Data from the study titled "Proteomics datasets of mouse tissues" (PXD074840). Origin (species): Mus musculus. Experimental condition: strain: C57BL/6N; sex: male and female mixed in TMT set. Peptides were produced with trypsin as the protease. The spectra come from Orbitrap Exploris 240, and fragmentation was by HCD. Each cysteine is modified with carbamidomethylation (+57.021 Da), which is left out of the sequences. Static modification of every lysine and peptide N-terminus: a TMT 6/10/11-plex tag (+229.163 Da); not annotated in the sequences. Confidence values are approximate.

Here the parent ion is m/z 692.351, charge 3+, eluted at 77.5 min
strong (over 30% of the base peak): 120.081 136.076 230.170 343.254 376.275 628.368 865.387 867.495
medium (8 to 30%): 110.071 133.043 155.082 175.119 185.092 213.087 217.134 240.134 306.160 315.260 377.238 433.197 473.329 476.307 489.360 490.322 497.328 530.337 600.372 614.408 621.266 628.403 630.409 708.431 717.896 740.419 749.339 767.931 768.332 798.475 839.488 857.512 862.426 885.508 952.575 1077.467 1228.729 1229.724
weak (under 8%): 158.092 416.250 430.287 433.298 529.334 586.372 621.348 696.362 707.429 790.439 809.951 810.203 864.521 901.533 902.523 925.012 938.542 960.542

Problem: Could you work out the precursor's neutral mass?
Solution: Neutral mass: 2074.031 Da; formula: (m/z − 1.00728) × 3.

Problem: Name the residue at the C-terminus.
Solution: The residue is arginine (R).

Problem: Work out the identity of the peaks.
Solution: 120.081 = imm(F); 155.082 = internal PG; 158.092 = y1-NH3; 175.119 = y1; 185.092 = internal PD-CO; 213.087 = internal PD; 230.170 = cleaved tag; 306.160 = y2; 315.260 = a1; 343.254 = b1; 433.197 = y7 2+; 497.328 = b3; 600.372 = a4; 621.266 = y5; 628.368 = b4; 768.332 = y6; 798.475 = b6; 857.512 = a7; 865.387 = y7; 867.495 = b7-H2O; 885.508 = b7; 1077.467 = y9

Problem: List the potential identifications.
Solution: LPGMIGSLPDPFGEEMR
Probability correct: 90%

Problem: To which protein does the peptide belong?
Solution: Acid ceramidase (Asah1, Q9WV54), residues 100 to 116.

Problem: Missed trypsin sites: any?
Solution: No missed cleavages.

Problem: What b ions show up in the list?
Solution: b1, b3, b4, b6 and b7.